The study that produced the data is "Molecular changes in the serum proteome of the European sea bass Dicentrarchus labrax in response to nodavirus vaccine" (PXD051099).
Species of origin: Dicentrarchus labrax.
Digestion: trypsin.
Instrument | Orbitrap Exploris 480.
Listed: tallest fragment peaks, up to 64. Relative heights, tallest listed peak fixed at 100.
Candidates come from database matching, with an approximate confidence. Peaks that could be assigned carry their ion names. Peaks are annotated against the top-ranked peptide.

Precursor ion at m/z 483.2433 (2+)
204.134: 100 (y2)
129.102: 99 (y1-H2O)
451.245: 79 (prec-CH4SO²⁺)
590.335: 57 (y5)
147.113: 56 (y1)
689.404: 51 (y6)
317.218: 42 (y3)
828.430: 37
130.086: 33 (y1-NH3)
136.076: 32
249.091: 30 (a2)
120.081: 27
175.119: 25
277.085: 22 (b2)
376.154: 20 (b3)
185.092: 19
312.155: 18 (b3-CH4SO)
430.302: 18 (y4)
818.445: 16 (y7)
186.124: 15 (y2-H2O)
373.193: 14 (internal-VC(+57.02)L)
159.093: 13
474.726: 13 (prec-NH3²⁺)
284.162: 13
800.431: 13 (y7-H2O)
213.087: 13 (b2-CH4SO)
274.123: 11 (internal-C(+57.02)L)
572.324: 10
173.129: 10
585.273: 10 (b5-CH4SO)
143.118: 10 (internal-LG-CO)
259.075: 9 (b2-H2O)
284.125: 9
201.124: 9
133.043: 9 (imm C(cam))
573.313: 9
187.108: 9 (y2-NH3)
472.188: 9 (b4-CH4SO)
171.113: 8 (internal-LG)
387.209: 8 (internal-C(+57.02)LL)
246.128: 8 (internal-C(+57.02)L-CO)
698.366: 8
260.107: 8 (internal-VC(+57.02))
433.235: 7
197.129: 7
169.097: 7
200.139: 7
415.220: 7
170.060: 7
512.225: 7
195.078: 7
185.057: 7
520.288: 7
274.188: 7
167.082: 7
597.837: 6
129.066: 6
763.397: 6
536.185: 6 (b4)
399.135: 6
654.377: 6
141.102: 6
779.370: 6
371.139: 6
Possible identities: {"M(+15.99)EVC(+57.02)LLGK": 0.99}
Elemental formula: C40H72N10O13S2
Monoisotopic mass: 964.4722 Da
Precursor error: -0.1 ppm
Matched intensity: 70%
Bond coverage: 7 of 7
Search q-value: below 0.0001
Source protein: Plasma retinol-binding protein II (RETB1, E6ZHA0)
Organism: Dicentrarchus labrax